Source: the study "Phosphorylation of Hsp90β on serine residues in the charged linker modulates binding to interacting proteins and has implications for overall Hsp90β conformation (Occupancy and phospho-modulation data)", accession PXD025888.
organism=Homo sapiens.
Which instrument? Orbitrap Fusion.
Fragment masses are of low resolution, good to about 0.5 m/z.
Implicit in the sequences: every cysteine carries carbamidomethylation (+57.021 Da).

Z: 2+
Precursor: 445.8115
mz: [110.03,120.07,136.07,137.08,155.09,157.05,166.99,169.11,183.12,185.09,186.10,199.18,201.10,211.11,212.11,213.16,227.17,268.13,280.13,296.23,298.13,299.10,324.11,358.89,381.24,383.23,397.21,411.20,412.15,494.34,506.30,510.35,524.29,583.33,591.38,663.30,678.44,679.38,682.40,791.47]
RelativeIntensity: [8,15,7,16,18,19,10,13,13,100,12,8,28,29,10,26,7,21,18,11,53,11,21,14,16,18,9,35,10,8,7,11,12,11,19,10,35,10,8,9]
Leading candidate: VLSPLIIK(+8) (confident)
Chemical formula: C37[13C]6H79N7[15N]2O10
Precursor error: -0.8 ppm
Intensity explained: 43%
Backbone bonds with an ion: 7 of 7
Organism: Homo sapiens
Interpreted peaks: y1-H2O 137.08, y1 155.09, a2 185.09, b2 213.16, y2 268.13, y5(2+) 296.23, y3 381.24, b4 397.21, y4 494.34, b5 510.35, y5 591.38, y6 678.44, y6 13C 679.38, y7 791.47